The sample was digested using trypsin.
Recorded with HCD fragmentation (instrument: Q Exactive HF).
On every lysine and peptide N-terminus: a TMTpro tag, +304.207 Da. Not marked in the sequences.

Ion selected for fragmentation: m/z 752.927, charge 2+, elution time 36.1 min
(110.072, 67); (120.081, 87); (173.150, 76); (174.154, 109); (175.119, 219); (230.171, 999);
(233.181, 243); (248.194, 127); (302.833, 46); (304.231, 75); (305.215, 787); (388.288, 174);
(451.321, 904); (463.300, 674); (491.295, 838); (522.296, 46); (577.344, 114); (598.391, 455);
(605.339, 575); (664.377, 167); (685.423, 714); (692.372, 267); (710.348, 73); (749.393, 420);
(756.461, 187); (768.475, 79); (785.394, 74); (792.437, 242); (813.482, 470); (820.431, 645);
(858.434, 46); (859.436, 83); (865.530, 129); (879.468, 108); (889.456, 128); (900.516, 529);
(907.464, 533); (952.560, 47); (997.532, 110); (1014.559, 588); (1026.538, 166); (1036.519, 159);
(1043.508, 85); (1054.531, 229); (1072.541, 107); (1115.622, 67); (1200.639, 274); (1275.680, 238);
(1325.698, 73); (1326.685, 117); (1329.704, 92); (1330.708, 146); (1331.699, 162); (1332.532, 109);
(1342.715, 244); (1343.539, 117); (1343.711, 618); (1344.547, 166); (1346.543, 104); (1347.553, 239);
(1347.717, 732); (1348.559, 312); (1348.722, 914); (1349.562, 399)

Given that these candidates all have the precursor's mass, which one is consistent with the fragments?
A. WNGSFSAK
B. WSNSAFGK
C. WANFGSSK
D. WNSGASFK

Chosen: D (WNSGASFK).

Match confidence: 0.99
Fragment annotation: 120.081 imm(F); 305.215 tag ion; 451.321 y1; 463.300 a1; 491.295 b1; 577.344 a2; 598.391 y2; 605.339 b2; 664.377 a3; 685.423 y3; 692.372 b3; 749.393 b4; 756.461 y4; 792.437 a5; 813.482 y5; 820.431 b5; 879.468 a6; 889.456 b6-H2O; 900.516 y6; 907.464 b6; 997.532 y7-NH3; 1014.559 y7; 1026.538 a7; 1036.519 b7-H2O; 1054.531 b7